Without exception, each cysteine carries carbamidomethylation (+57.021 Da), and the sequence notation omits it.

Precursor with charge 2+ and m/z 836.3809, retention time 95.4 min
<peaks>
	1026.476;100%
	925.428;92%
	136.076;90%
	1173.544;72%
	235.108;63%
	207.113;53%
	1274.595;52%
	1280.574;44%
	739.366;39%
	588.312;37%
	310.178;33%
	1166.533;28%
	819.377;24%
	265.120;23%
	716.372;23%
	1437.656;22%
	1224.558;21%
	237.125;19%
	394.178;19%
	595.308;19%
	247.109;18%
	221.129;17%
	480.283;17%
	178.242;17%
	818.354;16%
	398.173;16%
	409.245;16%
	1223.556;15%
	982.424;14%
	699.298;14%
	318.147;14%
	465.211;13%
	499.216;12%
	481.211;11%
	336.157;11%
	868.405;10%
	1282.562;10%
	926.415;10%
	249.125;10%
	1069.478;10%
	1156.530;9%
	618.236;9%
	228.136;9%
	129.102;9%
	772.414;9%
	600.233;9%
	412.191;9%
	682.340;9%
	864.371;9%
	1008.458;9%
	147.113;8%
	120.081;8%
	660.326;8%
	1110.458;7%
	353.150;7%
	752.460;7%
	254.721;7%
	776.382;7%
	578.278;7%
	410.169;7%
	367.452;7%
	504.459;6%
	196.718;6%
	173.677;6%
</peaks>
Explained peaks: y1 (147.113) | y2 (310.178) | y3 (409.245) | y4 (480.283) | y5 (595.308) | y6 (682.340) | y7 (739.366) | y8 (868.405) | y9 (925.428) | y10 (1026.476) | y11 (1173.544) | y12 (1274.595) | y13 (1437.656) | b2 (235.108) | b3 (398.173) | b4 (499.216) | y1-H2O (129.102) | y5-NH3 (578.278) | y10-H2O (1008.458) | y11-NH3 (1156.530) | b4-H2O (481.211) | a2 (207.113) | internal TF-CO (221.129) | internal YT-CO (237.125) | internal YT-H2O (247.109) | internal TF (249.125) | internal YT (265.120) | internal AYT-H2O (318.147) | internal AYT (336.157) | internal YTF-H2O (394.178) | internal YTF (412.191) | imm. F (120.081) | imm. Y (136.076)
Ranked matches:
1. YAYTFTGEGSDAVYK - 0.99
Chemical formula: C77H106N16O26
Calculated mass: 1670.7464 Da
Mass error: +0.5 ppm
Explained intensity: 69%
Cleavages seen: 13 of 14
Source protein: Alanine--tRNA ligase, cytoplasmic (aars-2, O01541)
Residues: 488-502
Order not shown by the fragments: Y1-A2

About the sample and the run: The sample originates from Caenorhabditis elegans. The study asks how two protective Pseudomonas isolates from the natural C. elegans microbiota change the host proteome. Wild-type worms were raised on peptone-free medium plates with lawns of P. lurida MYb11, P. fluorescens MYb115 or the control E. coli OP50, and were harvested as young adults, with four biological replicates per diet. Sample details: material: whole body; genotype: wild type; treatment: Escherichia coli OP50 (control); time: 12 h post L4 (young adult); medium: peptone-free medium plates. Peptides were generated by digestion with trypsin. Instrument: Orbitrap Fusion Lumos (fragmentation by HCD).